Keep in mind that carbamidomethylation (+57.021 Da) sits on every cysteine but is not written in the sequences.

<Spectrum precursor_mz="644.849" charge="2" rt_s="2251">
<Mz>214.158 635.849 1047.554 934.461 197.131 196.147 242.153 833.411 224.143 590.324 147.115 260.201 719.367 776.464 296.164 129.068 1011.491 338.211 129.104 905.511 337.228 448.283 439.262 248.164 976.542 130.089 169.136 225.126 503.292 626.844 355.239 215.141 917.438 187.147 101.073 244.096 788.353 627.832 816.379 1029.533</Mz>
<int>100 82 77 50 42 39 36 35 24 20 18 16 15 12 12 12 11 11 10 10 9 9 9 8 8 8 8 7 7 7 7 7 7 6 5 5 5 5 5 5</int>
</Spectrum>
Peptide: QILTNESNELK
Confidence: very strong, 99%
Formula: C54H93N15O21; Explained intensity: 82%; Backbone bonds with an ion: 8 of 10; Species: Brochothrix thermosphacta; Stretches of unproven order: Q1-I2, N8-E9
Peak identities:
* 147.12 = y1
* 260.20 = y2
* 503.29 = y4
* 590.32 = y5
* 719.37 = y6
* 833.41 = y7
* 934.46 = y8
* 1047.55 = y9
* 242.15 = b2
* 355.24 = b3
* 129.10 = y1-H2O
* 130.09 = y1-NH3
* 816.38 = y7-NH3
* 917.44 = y8-NH3
* 1029.53 = y9-H2O
* 224.14 = b2-H2O
* 225.13 = b2-NH3
* 337.23 = b3-H2O
* 338.21 = b3-NH3
* 439.26 = b4-NH3
* 1011.49 = b9-H2O
* 101.07 = a1
* 214.16 = a2
* 635.85 = parent-H2O 2+
* 187.15 = LT-CO internal
* 197.13 = LT-H2O internal
* 215.14 = LT internal
* 244.10 = NE internal
Likely also present: QIAAETQVSITK, charge 2, m/z 644.87; its peaks: y2 248.16, y4 448.28, y7 776.46, y8 905.51, y9 976.54

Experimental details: The peptides result from digestion with trypsin. Spectra were recorded on Q Exactive HF-X using HCD fragmentation.